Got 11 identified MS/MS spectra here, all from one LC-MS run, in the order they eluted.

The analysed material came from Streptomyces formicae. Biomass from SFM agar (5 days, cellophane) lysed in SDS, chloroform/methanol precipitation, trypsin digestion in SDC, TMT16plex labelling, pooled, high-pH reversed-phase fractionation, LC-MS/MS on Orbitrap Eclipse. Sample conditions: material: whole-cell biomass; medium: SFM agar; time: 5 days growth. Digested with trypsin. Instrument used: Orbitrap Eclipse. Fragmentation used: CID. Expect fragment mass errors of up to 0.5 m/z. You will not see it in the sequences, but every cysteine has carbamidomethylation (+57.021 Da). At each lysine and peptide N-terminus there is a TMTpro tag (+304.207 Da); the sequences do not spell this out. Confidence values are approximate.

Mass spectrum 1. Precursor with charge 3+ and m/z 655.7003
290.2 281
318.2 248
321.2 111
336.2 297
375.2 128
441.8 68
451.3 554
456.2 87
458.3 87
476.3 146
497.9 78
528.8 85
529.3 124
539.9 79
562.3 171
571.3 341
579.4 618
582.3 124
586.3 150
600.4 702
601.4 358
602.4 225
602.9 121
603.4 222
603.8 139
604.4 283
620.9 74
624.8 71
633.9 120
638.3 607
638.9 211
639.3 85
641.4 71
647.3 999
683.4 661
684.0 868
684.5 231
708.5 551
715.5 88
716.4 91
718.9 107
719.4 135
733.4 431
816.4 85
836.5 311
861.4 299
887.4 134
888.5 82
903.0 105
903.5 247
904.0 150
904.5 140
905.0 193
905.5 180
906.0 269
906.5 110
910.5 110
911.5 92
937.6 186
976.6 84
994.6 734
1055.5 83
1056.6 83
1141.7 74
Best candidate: RPSPPAPAATDAPGSLR
Reliability: very likely, 90%
Modified residues: only the fixed ones
Monoisotopic mass: 1964.0764 Da
Error: +1.4 ppm
Species: Streptomyces formicae
Ions assigned: y(3) at 375.2, y(5) at 529.3, b(8)^2+ at 539.9, y(6)-H2O at 582.3, y(6) at 600.4, y(6) M+1 at 601.4, b(11)^2+ at 683.4, y(7) at 715.5, b(12)^2+ at 719.4, y(8) at 816.4, y(9) at 887.4, y(9) M+1 at 888.5, b(6) at 910.5, y(11) at 1055.5

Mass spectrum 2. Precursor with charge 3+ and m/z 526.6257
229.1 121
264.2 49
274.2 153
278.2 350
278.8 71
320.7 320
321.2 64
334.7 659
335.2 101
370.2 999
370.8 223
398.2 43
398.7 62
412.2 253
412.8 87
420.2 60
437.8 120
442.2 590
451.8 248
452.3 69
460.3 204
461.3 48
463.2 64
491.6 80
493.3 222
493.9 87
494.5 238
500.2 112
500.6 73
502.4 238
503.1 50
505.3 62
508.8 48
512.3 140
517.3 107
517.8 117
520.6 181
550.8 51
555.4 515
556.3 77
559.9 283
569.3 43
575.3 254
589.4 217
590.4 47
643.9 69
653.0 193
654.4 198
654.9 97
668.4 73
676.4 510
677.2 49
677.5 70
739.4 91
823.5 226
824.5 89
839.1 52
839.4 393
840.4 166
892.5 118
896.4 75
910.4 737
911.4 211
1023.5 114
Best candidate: HIIAYTDGEVR
Reliability: near certain, 99%
Modified residues: only the fixed ones
Monoisotopic mass: 1576.8534 Da
Error: +1.2 ppm
Species: Streptomyces formicae
Ions assigned: y(2) at 274.2, b(2)^2+ at 278.2, b(3)^2+ at 334.7, b(4)^2+ at 370.2, y(7)^2+ at 420.2, b(1) at 442.2, b(5)^2+ at 451.8, y(4) at 460.3, y(4) M+1 at 461.3, b(6)-H2O^2+ at 493.3, b(6)^2+ at 502.4, y(9)^2+ at 512.3, precursor-H2O^3+ at 520.6, b(7)-H2O^2+ at 550.8, b(2) at 555.4, b(2) M+1 at 556.3, b(7)^2+ or y(10)-H2O^2+ at 559.9, y(5) at 575.3, b(9)-H2O^2+ at 643.9, b(9)^2+ at 653.0, b(3) at 668.4, y(6) at 676.4, b(4) at 739.4, y(7) at 839.4, y(7) M+1 at 840.4, y(8) at 910.4, y(8) M+1 at 911.4, y(9) at 1023.5

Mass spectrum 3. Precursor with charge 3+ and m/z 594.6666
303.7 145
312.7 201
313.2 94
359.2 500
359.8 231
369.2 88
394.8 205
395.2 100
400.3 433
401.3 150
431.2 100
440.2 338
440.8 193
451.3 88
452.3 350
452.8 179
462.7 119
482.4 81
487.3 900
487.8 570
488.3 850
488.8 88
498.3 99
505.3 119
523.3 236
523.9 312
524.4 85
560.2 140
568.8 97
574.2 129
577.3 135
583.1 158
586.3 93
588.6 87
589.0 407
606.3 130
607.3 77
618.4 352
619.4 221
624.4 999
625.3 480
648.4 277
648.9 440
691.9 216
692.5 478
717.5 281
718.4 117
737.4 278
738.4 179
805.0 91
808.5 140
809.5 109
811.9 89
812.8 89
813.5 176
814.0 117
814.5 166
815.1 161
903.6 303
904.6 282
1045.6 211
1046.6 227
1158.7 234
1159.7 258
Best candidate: AELVADAALHSPAGR
Reliability: near certain, 99%
Modified residues: only the fixed ones
Monoisotopic mass: 1780.9756 Da
Error: +1.3 ppm
Species: Streptomyces formicae
Ions assigned: y(6)^2+ at 312.7, y(7)^2+ at 369.2, y(4) at 400.3, y(4) M+1 at 401.3, y(9)^2+ at 440.2, y(5) at 487.3, b(7)^2+ at 487.8, b(2) at 505.3, b(8)^2+ at 523.3, y(12)^2+ at 583.1, precursor-H2O^3+ at 589.0, y(6)-H2O at 606.3, b(3) at 618.4, y(6) at 624.4, y(6) M+1 at 625.3, b(10)^2+ at 648.4, b(11)^2+ at 691.9, b(4) at 717.5, b(4) M+1 at 718.4, y(7) at 737.4, y(8) at 808.5, b(6) at 903.6, b(8) at 1045.6, b(9) at 1158.7

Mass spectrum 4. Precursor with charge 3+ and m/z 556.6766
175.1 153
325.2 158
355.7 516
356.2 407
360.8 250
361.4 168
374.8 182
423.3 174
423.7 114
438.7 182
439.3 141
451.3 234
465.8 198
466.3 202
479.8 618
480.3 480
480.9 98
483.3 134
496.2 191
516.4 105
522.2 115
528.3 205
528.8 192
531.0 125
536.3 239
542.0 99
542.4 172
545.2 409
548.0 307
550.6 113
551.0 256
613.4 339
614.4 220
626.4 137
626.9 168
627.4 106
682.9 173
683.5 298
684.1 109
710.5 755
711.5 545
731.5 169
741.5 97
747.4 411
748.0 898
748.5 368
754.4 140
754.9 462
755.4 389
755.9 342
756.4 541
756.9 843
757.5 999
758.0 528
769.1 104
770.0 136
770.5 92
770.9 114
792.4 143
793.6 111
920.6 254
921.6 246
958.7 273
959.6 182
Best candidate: RTSVPLPPVLER
Reliability: near certain, 99%
Modified residues: only the fixed ones
Monoisotopic mass: 1667.0055 Da
Error: +1.5 ppm
Species: Streptomyces formicae
Ions assigned: y(1) at 175.1, b(3)^2+ at 325.2, y(6)^2+ at 355.7, b(4)^2+ at 374.8, b(5)^2+ at 423.3, b(6)^2+ at 479.8, y(4) at 516.4, b(7)^2+ at 528.3, precursor-H2O^3+ at 551.0, y(5) at 613.4, b(9)^2+ at 626.4, b(10)^2+ at 682.9, y(6) at 710.5, b(4)-NH3 at 731.5, b(11)^2+ at 747.4, y(8) at 920.6, b(6) at 958.7, b(6) M+1 at 959.6

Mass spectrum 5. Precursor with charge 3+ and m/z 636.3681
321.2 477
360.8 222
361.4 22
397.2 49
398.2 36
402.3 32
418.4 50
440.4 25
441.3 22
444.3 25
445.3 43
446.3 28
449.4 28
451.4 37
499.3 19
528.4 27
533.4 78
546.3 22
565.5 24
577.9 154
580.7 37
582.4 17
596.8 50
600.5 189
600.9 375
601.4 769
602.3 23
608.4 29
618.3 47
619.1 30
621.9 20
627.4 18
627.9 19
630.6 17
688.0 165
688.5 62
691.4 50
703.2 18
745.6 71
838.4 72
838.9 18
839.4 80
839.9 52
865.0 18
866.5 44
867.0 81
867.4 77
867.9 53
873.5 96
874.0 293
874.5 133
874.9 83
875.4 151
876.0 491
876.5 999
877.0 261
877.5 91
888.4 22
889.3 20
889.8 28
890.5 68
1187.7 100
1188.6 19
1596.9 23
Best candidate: IDSAFYADLKR
Reliability: very likely, 90%
Modified residues: only the fixed ones
Monoisotopic mass: 1906.0809 Da
Error: +0.8 ppm
Species: Streptomyces formicae
Ions assigned: y(3)^2+ at 360.8, b(2) at 533.4, y(9)^2+ at 688.0, b(4) at 691.4, y(10)^2+ at 745.6, b(5) at 838.4, b(10)^2+ at 867.0, b(8) at 1187.7, b(8) M+1 at 1188.6

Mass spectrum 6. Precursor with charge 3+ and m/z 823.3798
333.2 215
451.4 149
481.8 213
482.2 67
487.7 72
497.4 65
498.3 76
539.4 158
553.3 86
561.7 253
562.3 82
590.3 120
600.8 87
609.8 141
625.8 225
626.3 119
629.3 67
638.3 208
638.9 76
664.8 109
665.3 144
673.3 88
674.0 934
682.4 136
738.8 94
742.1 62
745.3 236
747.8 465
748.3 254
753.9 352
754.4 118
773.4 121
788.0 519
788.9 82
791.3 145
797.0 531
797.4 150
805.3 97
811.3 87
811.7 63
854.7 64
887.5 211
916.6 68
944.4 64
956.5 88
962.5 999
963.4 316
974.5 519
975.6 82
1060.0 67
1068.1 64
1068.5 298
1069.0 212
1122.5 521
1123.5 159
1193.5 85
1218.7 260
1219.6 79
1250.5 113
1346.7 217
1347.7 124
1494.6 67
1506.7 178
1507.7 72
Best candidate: SFSFNSPFGACPDCSGIGTR
Reliability: near certain, 99%
Modified residues: only the fixed ones
Monoisotopic mass: 2467.1221 Da
Error: -1.8 ppm
Species: Streptomyces formicae
Ions assigned: y(3) at 333.2, y(9)^2+ at 481.8, b(6)^2+ at 487.7, b(2) at 539.4, y(10)^2+ at 561.7, y(6) at 590.3, y(12)^2+ at 625.8, b(3) at 626.3, b(10)-H2O^2+ at 664.8, b(10)^2+ at 674.0, y(14)^2+ at 747.8, b(11)^2+ at 753.9, b(4) at 773.4, y(15)^2+ at 791.3, b(5) at 887.5, y(9)-H2O at 944.4, b(6)-H2O or y(18)-H2O^2+ at 956.5, y(9) at 962.5, y(9) M+1 at 963.4, b(6) at 974.5, b(6) M+1 at 975.6, b(17)^2+ at 1068.5, y(10) at 1122.5, y(10) M+1 at 1123.5, y(11) at 1193.5, b(8) at 1218.7, b(8) M+1 at 1219.6, y(12) at 1250.5, b(10) at 1346.7, b(10) M+1 at 1347.7, y(14) at 1494.6, b(11) at 1506.7, b(11) M+1 at 1507.7

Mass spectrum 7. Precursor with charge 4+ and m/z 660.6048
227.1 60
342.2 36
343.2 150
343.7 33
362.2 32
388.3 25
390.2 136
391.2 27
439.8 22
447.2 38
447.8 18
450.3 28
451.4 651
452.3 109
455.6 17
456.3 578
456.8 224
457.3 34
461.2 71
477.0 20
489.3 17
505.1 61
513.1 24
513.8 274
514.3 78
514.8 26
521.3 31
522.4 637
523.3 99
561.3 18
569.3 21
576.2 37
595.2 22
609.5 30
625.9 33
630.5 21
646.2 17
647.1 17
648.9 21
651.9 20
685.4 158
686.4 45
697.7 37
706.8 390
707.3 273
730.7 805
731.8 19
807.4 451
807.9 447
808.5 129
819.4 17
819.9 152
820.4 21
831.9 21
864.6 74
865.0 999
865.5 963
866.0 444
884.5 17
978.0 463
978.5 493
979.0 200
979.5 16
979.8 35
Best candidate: AGGAVAFVDAEHALDPEYAK
Reliability: very likely, 90%
Modified residues: only the fixed ones
Monoisotopic mass: 2638.3888 Da
Error: +0.5 ppm
Species: Streptomyces formicae
Ions assigned: y(3)^2+ at 343.2, y(1) at 451.4, y(1) M+1 at 452.3, y(5)^2+ at 456.3, y(6)^2+ at 513.8, y(2) at 522.4, y(2) M+1 at 523.3, b(4) at 561.3, y(3) at 685.4, y(3) M+1 at 686.4, b(14)^2+ at 807.4, y(12)^2+ at 831.9, b(15)^2+ at 865.0, b(17)^2+ at 978.0

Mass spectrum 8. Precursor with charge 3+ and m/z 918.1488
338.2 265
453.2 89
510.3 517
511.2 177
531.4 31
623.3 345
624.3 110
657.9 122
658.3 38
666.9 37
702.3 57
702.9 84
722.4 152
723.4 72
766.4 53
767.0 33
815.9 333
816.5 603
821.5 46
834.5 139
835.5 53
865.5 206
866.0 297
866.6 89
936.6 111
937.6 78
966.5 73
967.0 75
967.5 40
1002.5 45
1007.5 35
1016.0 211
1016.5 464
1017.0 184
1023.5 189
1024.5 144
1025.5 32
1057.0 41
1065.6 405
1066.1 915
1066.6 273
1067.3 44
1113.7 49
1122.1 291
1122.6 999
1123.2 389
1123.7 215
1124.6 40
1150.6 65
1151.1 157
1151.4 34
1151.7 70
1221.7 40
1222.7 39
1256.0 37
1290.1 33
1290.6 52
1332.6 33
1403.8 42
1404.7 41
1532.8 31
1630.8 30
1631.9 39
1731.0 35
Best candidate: LLSDTPQDSAAQVVSDVVIGDYR
Reliability: near certain, 99%
Modified residues: only the fixed ones
Monoisotopic mass: 2751.4251 Da
Error: -0.2 ppm
Species: Streptomyces formicae
Ions assigned: y(2) at 338.2, y(3) at 453.2, y(4) at 510.3, y(4) M+1 at 511.2, b(2) at 531.4, y(5) at 623.3, y(5) M+1 at 624.3, b(11)^2+ at 702.9, y(6) at 722.4, y(6) M+1 at 723.4, b(12)^2+ at 766.4, b(13)^2+ at 815.9, y(7) at 821.5, b(5) at 834.5, b(5) M+1 at 835.5, b(14)^2+ at 865.5, y(8) at 936.6, y(8) M+1 at 937.6, b(16)^2+ at 966.5, b(17)^2+ at 1016.5, y(9) at 1023.5, y(9) M+1 at 1024.5, b(18)^2+ at 1065.6, b(19)^2+ at 1122.1, y(10) at 1122.6, b(20)^2+ at 1151.1, y(11) at 1221.7, y(11) M+1 at 1222.7, b(10) at 1332.6, b(11) at 1403.8, b(11) M+1 at 1404.7, b(13) at 1630.8

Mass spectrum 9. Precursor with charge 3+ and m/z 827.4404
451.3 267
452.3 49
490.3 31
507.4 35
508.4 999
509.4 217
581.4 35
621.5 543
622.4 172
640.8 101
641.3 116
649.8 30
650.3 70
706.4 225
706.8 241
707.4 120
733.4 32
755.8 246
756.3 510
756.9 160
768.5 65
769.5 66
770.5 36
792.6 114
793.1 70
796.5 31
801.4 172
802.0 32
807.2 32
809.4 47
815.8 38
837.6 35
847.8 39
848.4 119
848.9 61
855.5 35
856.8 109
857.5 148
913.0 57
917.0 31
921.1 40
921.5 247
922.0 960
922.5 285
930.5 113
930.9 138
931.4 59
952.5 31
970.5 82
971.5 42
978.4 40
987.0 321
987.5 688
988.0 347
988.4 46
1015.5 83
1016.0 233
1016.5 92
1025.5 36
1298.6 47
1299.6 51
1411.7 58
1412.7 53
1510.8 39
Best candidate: ELGEEYDSALVDSFLGK
Reliability: near certain, 99%
Modified residues: only the fixed ones
Monoisotopic mass: 2479.2979 Da
Error: +0.6 ppm
Species: Streptomyces formicae
Ions assigned: y(1) at 451.3, y(1) M+1 at 452.3, y(2)-H2O at 490.3, y(2) at 508.4, y(2) M+1 at 509.4, y(3) at 621.5, y(3) M+1 at 622.4, b(9)-H2O^2+ at 640.8, b(9)^2+ at 649.8, b(10)^2+ at 706.8, b(4) at 733.4, b(11)^2+ at 756.3, y(4) at 768.5, y(5)-H2O at 837.6, y(5) at 855.5, b(13)^2+ at 856.8, b(14)-H2O^2+ at 921.5, y(6)-H2O at 952.5, y(6) at 970.5, y(6) M+1 at 971.5, b(15)^2+ at 987.0, b(6) at 1025.5, b(9) at 1298.6, b(10) at 1411.7, b(10) M+1 at 1412.7, b(11) at 1510.8

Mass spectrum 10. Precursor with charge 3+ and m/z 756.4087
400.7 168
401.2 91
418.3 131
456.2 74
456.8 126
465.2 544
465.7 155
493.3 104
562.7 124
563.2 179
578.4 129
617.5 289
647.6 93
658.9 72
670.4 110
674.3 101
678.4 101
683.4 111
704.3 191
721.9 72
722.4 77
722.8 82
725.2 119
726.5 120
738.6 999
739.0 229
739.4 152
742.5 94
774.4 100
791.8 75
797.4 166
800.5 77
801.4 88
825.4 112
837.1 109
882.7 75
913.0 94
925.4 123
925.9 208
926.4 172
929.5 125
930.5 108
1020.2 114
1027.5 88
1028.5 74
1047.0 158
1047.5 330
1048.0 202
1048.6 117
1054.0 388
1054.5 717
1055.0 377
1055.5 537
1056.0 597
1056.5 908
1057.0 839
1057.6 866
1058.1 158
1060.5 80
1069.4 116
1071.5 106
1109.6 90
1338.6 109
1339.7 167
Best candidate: LCFVTQAVDEIGEGLRR
Reliability: near certain, 99%
Modified residues: only the fixed ones
Monoisotopic mass: 2266.2064 Da
Error: -1.0 ppm
Species: Streptomyces formicae
Ions assigned: b(1) at 418.3, y(8)-H2O^2+ at 456.2, y(8)^2+ at 465.2, b(2) at 578.4, y(16)^3+ at 617.5, y(13)^2+ at 722.8, b(3) or b(10)-H2O^2+ at 725.2, y(7) at 800.5, b(5) or y(16)^2+ at 925.4, y(8) at 929.5, b(16)^2+ at 1047.5, b(9) at 1338.6

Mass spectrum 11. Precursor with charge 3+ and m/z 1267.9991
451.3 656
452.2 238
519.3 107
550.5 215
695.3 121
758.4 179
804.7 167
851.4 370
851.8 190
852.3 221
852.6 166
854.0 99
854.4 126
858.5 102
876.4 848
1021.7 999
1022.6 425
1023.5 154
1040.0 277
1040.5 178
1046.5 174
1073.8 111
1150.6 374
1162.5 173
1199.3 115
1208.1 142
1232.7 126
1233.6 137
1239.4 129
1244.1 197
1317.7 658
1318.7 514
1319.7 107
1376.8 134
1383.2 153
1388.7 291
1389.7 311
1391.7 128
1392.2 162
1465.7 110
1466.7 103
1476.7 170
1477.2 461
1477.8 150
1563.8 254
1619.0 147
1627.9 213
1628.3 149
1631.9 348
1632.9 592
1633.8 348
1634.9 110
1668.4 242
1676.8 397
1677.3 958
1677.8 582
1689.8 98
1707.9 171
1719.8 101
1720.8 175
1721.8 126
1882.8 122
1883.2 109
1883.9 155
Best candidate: VDGEVLEDGVASGVSYTIGSGELLEGIDDAVK
Reliability: very likely, 90%
Modified residues: only the fixed ones
Monoisotopic mass: 3800.9705 Da
Error: +1.3 ppm
Species: Streptomyces formicae
Ions assigned: y(1) at 451.3, y(1) M+1 at 452.2, b(2) at 519.3, y(2) at 550.5, y(5) at 851.4, y(14)^2+ at 854.0, y(7) at 1021.7, y(7) M+1 at 1022.6, b(7) at 1046.5, y(8) at 1150.6, y(21)^2+ at 1208.1, b(10) at 1317.7, b(10) M+1 at 1318.7, y(10) at 1376.8, b(11) at 1388.7, b(11) M+1 at 1389.7, b(25)^2+ at 1391.7, b(27)^2+ at 1476.7, b(14) at 1631.9, y(13)-NH3 at 1632.9, y(13)-NH3 M+1 at 1633.8, b(31)^2+ at 1676.8, y(14)-NH3 at 1689.8